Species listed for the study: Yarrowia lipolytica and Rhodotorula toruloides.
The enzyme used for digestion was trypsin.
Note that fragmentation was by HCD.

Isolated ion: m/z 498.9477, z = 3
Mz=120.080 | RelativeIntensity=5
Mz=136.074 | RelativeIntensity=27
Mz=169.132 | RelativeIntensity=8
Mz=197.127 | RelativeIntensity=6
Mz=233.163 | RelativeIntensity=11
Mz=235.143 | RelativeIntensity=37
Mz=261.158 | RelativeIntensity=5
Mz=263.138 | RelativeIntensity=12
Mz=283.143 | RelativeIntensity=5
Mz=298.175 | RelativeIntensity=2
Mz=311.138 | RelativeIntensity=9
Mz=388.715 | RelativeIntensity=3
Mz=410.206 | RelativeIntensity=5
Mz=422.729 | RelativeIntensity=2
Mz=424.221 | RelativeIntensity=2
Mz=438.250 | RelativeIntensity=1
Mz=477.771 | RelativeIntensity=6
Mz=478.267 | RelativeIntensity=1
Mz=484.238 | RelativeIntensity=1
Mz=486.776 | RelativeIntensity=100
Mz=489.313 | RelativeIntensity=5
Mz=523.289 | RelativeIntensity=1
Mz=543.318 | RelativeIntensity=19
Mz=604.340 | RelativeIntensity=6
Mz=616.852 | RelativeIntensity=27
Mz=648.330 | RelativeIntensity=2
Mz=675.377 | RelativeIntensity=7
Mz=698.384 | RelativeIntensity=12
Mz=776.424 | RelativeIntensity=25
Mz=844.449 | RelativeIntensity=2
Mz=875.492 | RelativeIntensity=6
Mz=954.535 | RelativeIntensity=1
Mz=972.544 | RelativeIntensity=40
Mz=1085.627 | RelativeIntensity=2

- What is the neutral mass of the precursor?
  Applying (m/z − 1.00728) × 3 yields 1493.821 Da.

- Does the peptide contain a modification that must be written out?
  The answer is no.

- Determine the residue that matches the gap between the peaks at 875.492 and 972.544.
  Subtraction gives 97.052, which matches the residue mass of proline (P) (97.053).

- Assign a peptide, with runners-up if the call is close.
  VYFLPVTADSVRK
Est. probability: 0.99

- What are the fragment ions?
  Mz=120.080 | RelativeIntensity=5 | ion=imm(F)
Mz=136.074 | RelativeIntensity=27 | ion=imm(Y)
Mz=169.132 | RelativeIntensity=8 | ion=PV-28 internal
Mz=197.127 | RelativeIntensity=6 | ion=PV internal
Mz=233.163 | RelativeIntensity=11 | ion=FL-28 internal
Mz=235.143 | RelativeIntensity=37 | ion=a2
Mz=261.158 | RelativeIntensity=5 | ion=FL internal
Mz=263.138 | RelativeIntensity=12 | ion=b2
Mz=283.143 | RelativeIntensity=5 | ion=YF-28 internal
Mz=298.175 | RelativeIntensity=2 | ion=PVT internal
Mz=311.138 | RelativeIntensity=9 | ion=YF internal
Mz=388.715 | RelativeIntensity=3 | ion=y7^2+
Mz=410.206 | RelativeIntensity=5 | ion=b3
Mz=422.729 | RelativeIntensity=2 | ion=?
Mz=424.221 | RelativeIntensity=2 | ion=YFL internal
Mz=438.250 | RelativeIntensity=1 | ion=y8^2+
Mz=477.771 | RelativeIntensity=6 | ion=y9-18^2+
Mz=478.267 | RelativeIntensity=1 | ion=y9-17^2+
Mz=484.238 | RelativeIntensity=1 | ion=PVTAD internal
Mz=486.776 | RelativeIntensity=100 | ion=y9^2+
Mz=489.313 | RelativeIntensity=5 | ion=y4
Mz=523.289 | RelativeIntensity=1 | ion=b4
Mz=543.318 | RelativeIntensity=19 | ion=y10^2+
Mz=604.340 | RelativeIntensity=6 | ion=y5
Mz=616.852 | RelativeIntensity=27 | ion=y11^2+
Mz=648.330 | RelativeIntensity=2 | ion=?
Mz=675.377 | RelativeIntensity=7 | ion=y6
Mz=698.384 | RelativeIntensity=12 | ion=y12^2+
Mz=776.424 | RelativeIntensity=25 | ion=y7
Mz=844.449 | RelativeIntensity=2 | ion=?
Mz=875.492 | RelativeIntensity=6 | ion=y8
Mz=954.535 | RelativeIntensity=1 | ion=y9-18
Mz=972.544 | RelativeIntensity=40 | ion=y9
Mz=1085.627 | RelativeIntensity=2 | ion=y10